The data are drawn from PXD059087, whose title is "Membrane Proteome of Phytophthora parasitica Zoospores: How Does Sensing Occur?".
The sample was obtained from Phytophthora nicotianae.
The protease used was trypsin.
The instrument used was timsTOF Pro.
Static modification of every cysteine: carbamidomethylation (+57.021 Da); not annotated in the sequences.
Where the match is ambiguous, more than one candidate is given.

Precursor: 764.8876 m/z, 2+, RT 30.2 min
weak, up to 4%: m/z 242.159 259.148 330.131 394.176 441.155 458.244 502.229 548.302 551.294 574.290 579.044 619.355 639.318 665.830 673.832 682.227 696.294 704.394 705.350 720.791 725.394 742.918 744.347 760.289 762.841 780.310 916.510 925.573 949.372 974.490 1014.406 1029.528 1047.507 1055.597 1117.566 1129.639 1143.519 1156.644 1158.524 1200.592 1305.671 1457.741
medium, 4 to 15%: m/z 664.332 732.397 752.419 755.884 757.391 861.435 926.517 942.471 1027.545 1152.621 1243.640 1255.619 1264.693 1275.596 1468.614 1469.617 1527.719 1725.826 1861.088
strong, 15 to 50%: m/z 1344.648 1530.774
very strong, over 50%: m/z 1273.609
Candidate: ALAPEWEQAASDLK (high, 90%)
Modified residues: none; Error: +2.4 ppm; Explained intensity: 42%; Backbone bonds with an ion: 6 of 13; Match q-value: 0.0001
Peaks accounted for:
  732.397 y7
  755.884 prec-H2O^2+
  861.435 y8
  1047.507 y9
  1158.524 y10-H2O
  1255.619 y11-H2O
  1273.609 y11
  1344.648 y12
  1457.741 y13